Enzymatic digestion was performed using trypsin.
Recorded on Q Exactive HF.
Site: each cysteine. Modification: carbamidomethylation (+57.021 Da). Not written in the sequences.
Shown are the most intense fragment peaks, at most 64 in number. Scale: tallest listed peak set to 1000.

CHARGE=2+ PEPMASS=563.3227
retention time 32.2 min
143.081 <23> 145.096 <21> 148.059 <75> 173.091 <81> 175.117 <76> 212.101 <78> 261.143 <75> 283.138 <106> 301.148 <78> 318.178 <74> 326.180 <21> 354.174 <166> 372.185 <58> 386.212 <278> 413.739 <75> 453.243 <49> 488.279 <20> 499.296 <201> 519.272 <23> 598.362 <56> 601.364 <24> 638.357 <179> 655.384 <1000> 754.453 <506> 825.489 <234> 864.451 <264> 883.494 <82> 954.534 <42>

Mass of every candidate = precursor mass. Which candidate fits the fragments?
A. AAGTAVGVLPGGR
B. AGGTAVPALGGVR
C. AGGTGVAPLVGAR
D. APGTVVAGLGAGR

A

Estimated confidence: 99%
Matched peaks: b2 143.081; int. TA-CO 145.096; int. TA 173.091; y1 175.117; int. PGG 212.101; b4-H2O 283.138; b4 301.148; b5-H2O 354.174; b5 372.185; y4 386.212; b6-H2O 453.243; y5 499.296; y6 598.362; y7-NH3 638.357; y7 655.384; y8 754.453; y9 825.489